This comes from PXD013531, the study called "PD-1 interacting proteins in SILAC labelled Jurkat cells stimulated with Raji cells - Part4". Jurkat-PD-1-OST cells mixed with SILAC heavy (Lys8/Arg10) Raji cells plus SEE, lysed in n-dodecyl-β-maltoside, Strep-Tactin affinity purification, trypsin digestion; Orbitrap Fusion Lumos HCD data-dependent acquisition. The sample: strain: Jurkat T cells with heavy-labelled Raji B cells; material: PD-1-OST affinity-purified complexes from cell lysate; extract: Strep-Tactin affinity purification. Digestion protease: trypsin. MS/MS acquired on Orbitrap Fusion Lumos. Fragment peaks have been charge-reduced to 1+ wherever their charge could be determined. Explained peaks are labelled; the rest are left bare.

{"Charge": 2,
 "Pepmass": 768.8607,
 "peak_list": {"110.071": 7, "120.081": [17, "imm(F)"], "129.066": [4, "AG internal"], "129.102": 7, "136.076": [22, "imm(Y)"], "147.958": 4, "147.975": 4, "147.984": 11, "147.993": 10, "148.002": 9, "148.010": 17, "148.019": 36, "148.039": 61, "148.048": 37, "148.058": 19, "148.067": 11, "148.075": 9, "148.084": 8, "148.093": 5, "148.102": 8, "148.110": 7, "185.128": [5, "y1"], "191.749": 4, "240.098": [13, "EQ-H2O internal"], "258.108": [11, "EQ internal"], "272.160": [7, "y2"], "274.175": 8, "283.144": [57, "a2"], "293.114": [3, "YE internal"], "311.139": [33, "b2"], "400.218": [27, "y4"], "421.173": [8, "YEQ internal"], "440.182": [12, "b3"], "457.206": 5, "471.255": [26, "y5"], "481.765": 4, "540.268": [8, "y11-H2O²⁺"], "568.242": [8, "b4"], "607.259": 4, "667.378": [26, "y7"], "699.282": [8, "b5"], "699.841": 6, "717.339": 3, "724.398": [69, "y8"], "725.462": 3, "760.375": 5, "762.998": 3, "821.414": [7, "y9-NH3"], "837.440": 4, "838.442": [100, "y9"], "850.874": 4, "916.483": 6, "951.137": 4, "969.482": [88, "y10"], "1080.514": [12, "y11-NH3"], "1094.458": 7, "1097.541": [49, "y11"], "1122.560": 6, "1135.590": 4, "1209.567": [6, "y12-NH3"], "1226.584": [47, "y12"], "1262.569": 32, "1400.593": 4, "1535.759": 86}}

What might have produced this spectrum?
1) FYEQMNGPVAGASR[+10.0083] [99%]